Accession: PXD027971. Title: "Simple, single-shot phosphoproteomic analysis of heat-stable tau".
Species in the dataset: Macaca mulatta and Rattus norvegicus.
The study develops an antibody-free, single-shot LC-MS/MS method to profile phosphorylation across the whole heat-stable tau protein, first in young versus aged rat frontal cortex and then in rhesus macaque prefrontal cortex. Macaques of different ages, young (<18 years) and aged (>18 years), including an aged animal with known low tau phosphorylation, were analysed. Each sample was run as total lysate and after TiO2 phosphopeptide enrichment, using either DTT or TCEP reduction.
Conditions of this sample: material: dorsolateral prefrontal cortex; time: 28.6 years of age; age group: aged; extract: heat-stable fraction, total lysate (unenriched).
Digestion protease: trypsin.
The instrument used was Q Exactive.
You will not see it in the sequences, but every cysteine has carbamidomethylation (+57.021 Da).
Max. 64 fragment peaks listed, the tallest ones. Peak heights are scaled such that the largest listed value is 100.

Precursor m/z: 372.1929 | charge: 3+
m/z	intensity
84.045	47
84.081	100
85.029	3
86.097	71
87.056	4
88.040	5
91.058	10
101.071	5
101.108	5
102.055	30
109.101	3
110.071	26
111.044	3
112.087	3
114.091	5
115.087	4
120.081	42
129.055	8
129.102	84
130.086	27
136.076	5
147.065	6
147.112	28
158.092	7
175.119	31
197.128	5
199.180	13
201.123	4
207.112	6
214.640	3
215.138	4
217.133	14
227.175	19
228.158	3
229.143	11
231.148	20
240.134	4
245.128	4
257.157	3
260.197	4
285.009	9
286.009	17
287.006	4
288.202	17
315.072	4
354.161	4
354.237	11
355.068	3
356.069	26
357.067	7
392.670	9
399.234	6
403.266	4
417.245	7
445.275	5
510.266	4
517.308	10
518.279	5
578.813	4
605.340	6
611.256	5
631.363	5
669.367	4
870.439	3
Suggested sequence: PFSNSHNALK [0.99]
Chemical formula: C49H75N15O15 | Monoisotopic mass: 1113.5567 Da | Mass error: +0.1 ppm | Precursor neutral mass: 1113.557 Da | Order taken from the database: P1-F2, S3-N4, S5-H6
Annotated peaks: K-NH3 immonium at 84.08 | y1-H2O at 129.10 | L/I immonium at 86.10 | F immonium at 120.08 | y1 at 147.11 | y1-NH3 at 130.09 | H immonium at 110.07 | a2 at 217.13 | b7(2+) at 392.67 | y4 at 445.28 | K immonium at 101.11 | y2 at 260.20 | b2 at 245.13 | N immonium at 87.06 | y6 at 669.37 | y8 at 870.44